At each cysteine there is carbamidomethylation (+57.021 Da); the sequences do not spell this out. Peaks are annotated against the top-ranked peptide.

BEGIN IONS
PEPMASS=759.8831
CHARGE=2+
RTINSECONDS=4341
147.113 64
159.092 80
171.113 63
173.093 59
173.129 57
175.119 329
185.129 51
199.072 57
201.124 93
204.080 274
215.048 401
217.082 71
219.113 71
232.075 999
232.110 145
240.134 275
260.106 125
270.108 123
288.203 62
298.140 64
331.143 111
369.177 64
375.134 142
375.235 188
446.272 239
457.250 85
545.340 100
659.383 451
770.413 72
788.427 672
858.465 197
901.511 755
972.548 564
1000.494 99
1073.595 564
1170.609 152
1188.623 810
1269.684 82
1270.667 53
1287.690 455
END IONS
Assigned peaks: 171.113 (internal-VA); 173.093 (internal-TA); 173.129 (internal-SL-CO); 175.119 (y1); 185.129 (internal-AL); 199.072 (internal-DT-H2O); 201.124 (internal-SL); 204.080 (a2); 217.082 (internal-DT); 232.075 (b2); 232.110 (internal-CV-CO); 260.106 (internal-CV); 288.203 (y2); 331.143 (b3); 375.134 (internal-CVD); 375.235 (y3); 446.272 (y4); 545.340 (y5); 659.383 (y6); 770.413 (y7-H2O); 788.427 (y7); 901.511 (y8); 972.548 (y9); 1073.595 (y10); 1170.609 (y11-H2O); 1188.623 (y11); 1269.684 (y12-H2O); 1270.667 (y12-NH3); 1287.690 (y12)
Suggested sequence: ACVDTALENVASLR (0.99)
Chemical formula: C62H107N19O23S
Calculated monoisotopic mass: 1517.7508 Da
Error: +0.6 ppm
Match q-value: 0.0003
Species: Equus caballus
Residues whose order the peaks leave open: A1-C2

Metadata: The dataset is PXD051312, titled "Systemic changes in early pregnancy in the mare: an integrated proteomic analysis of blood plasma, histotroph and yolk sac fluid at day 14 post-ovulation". This one is from Equus caballus. The proteins had been digested by trypsin. Note that fragmentation was by HCD.